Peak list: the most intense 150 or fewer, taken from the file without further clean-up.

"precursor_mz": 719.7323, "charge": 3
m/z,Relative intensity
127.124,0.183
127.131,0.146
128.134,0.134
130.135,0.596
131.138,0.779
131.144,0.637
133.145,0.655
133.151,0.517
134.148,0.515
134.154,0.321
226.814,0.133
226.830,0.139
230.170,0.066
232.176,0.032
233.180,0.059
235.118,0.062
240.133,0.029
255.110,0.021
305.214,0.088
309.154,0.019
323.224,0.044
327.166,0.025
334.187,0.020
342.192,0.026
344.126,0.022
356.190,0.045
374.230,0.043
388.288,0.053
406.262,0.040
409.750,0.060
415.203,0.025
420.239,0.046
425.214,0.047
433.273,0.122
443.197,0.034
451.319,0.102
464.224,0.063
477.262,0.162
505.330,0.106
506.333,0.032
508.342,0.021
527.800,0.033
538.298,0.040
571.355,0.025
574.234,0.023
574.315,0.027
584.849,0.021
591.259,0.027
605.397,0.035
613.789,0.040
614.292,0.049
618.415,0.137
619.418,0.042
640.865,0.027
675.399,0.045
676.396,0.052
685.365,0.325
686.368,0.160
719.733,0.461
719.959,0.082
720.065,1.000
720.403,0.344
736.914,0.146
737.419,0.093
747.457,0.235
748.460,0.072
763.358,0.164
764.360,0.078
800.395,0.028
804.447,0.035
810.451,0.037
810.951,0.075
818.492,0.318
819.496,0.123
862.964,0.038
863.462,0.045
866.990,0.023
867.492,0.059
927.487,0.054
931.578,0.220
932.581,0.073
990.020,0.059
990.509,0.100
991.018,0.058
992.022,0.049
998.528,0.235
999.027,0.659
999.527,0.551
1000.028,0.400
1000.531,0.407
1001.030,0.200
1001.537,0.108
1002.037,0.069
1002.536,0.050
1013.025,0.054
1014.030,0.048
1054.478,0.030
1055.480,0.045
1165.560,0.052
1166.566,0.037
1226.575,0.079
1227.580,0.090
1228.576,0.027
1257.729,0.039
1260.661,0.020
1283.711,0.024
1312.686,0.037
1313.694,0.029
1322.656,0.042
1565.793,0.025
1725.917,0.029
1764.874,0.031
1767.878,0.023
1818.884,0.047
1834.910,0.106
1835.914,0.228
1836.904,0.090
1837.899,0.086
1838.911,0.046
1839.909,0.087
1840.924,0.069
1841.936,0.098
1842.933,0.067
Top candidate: (tmtpro)-QLESYK(tmtpro)DFLYSR
Reliability: very likely
Other possibilities: -
Chemical formula: C87[13C]14H155N19[15N]4O28 | Bonds covered: 6 of 11 | Protein: Uncharacterized protein (Bd3074, Q6MIS4) | Precursor neutral mass: 2156.175 Da | Order taken from the database: L2-E3, S4-K6, Y10-R12
Identified fragments:
  127.124 tag reporter
  127.131 tag reporter
  128.134 tag reporter
  130.135 tag reporter
  131.138 tag reporter
  131.144 tag reporter
  133.145 tag reporter
  133.151 tag reporter
  134.148 tag reporter
  134.154 tag reporter
  305.214 whole tag
  425.214 y3
  433.273 b1
  538.298 y4
  675.399 b3
  685.365 y5
  686.368 y5 M+1
  719.733 p+++
  720.065 p+++ M+1
  720.403 p+++ M+2
  736.914 b7++
  737.419 b7++ M+1
  800.395 y6
  810.451 b8++
  862.964 y11++
  863.462 y11++ M+1
  866.990 b9++

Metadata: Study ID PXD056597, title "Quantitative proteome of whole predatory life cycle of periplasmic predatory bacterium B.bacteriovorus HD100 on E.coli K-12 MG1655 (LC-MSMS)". The sample analysed here came from Bdellovibrio bacteriovorus HD100. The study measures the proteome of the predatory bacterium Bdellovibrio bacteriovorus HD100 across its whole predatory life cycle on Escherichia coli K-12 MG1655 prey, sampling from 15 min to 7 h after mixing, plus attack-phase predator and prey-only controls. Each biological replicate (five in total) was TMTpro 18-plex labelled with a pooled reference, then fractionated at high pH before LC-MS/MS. Sample details: strain: HD100 and K-12 MG1655; material: cell pellet; genotype: wild type; medium: Ca/HEPES buffer. Digestion was done with trypsin. Acquired on Orbitrap Fusion Lumos.